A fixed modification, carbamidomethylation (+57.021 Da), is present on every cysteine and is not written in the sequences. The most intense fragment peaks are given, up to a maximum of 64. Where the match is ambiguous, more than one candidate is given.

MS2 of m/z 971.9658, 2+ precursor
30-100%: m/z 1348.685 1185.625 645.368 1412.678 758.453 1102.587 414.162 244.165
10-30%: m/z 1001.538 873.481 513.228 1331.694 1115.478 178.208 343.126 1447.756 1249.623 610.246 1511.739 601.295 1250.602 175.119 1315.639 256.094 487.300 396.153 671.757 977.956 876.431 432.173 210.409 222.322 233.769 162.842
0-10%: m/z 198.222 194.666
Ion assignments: y1 = 175.119, y4 = 487.300, y6 = 645.368, y7 = 758.453, y8 = 873.481, y9 = 1001.538, y10 = 1102.587, y11 = 1249.623, y12 = 1412.678, b5 = 432.173, y11-CH4SO = 1185.625, y12-CH4SO = 1348.685, y13-CH4SO = 1447.756, b4-H2O = 343.126, b5-H2O = 414.162, b6-H2O = 513.228
Assignment: SDGTAVYM(ox)TQDIGTAIQR
Confidence: 0.99
Modified residues: oxidation on M8; Elemental formula: C80H131N23O31S; Precursor error: +3.5 ppm; Explained intensity: 66%; Protein: Arginine--tRNA ligase (argS, A5FND6); Measured neutral mass: 1941.917 Da; Order taken from the database: S1-A5, G13-T14, A15-Q17

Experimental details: The sample comes from Flavobacterium johnsoniae UW101. Sample details: strain: UW101; extract: SDS-PAGE gel bands, trypsin digest. Cleaved with trypsin. The peptides were measured on Orbitrap Fusion Lumos.